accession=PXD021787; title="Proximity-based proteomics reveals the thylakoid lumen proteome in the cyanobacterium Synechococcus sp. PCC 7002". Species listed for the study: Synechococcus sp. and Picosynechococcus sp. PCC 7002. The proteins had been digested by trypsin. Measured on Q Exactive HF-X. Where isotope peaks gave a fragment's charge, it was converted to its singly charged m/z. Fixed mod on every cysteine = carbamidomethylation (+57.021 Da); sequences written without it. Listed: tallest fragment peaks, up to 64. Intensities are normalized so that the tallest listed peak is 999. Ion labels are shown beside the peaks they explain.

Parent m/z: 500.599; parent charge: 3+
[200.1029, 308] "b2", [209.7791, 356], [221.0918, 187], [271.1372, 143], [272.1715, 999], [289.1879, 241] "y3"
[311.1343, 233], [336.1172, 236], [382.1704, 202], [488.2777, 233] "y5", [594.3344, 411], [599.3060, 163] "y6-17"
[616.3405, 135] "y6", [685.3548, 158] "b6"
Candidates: {"AQKDLEQAQAQAAK": "high, 90%"}
Mods: none
Theoretical neutral mass: 1498.7740 Da
Intensity explained: 31%
Bonds covered: 5 of 13
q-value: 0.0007
Observed mass: 1498.775 Da
Order not shown by the fragments: A1-Q2, K3-E6, Q7-A8, A10-Q11, A12-K14